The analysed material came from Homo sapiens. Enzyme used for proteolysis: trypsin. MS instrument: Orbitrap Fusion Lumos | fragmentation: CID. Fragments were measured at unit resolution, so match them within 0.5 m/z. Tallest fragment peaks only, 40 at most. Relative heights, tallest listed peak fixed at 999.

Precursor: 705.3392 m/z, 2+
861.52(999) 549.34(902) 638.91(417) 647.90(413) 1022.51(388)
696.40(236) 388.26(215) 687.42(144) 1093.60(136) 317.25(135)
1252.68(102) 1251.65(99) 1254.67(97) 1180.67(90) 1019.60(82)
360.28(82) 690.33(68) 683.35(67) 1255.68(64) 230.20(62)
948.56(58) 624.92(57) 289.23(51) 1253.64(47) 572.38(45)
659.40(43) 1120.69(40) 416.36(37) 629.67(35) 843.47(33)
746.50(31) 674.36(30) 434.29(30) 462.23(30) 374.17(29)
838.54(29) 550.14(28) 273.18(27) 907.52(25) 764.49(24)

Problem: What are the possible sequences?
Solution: {"[TMT6plex]-SAPSSSDSATRD": 0.99}

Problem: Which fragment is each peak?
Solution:
462.23  y4
549.34  y5
838.54  y8
1022.51  y10
1093.60  y11
317.25  b1
388.26  b2
572.38  b4
659.40  b5
746.50  b6
861.52  b7
948.56  b8
1019.60  b9
1120.69  b10
638.91  b11(2+)
273.18  y2-NH3
374.17  y3-NH3
907.52  y9-H2O
843.47  b7-H2O
289.23  a1
360.28  a2
696.40  parent-H2O(2+)
550.14  y5 isotope

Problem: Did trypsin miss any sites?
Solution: 1, located after R11.

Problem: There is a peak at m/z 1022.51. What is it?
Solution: That's y10 at m/z 1022.51, in other words the last 10 residues (PSSSDSATRD), charge 1+.